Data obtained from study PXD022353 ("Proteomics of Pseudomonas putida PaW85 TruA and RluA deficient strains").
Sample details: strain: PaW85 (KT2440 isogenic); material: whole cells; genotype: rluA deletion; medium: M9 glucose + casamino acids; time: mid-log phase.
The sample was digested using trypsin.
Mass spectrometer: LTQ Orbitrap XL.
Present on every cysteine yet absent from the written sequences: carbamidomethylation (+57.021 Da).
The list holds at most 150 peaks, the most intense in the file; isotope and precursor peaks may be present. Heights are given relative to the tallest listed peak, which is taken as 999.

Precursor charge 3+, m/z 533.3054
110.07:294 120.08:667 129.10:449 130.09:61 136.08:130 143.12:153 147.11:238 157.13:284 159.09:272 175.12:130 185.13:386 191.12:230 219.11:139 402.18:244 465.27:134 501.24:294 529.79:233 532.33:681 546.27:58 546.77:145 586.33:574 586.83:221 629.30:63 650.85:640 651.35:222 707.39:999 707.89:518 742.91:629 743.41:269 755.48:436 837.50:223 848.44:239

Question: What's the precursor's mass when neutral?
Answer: Taking the proton mass 1.00728 off the m/z and then multiplying by 3 gives 1596.894 Da.

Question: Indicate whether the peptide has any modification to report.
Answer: No, nothing to report.

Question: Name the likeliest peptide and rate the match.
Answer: IALEIESAGLAAQRR, probability 99%

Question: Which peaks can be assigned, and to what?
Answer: 175.12 (y1); 465.27 (y9^2+); 529.79 (y10^2+); 586.33 (y11^2+); 650.85 (y12^2+); 707.39 (y13^2+); 742.91 (y14^2+); 185.13 (b2); 157.13 (a2); 586.83 (y11^2+ iso1); 651.35 (y12^2+ iso1); 707.89 (y13^2+ iso1); 743.41 (y14^2+ iso1)

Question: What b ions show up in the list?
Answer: b2.

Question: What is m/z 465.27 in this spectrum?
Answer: At m/z 465.27 the ion is y9^2+, which denotes the last 9 residues (SAGLAAQRR), charge 2+.